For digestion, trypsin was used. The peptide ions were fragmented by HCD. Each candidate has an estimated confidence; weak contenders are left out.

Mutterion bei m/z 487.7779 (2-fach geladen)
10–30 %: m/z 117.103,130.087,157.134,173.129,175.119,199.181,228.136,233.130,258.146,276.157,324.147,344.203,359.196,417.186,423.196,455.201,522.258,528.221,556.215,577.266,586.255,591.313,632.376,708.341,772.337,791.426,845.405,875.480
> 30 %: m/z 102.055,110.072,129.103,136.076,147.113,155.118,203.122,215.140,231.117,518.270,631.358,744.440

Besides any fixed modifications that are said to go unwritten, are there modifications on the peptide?
No, nothing to report.

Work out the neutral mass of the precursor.
With 1.00728 as the proton mass, (m/z − 1.00728) × 2 = 973.541 Da.

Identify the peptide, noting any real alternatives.
VMIIGATNR (almost certain, 99%)

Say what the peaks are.
175.119	y1
203.122	a2
231.117	b2
344.203	b3
518.270	y5
631.358	y6
744.440	y7
875.480	y8

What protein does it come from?
Outer mitochondrial transmembrane helix translocase (MSP1, P28737), residues 229 to 237.

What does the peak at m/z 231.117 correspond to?
The peak at m/z 231.117 is the ion b2, which here means the first 2 residues (VM), charge 1+.

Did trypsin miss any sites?
Missed cleavages: none.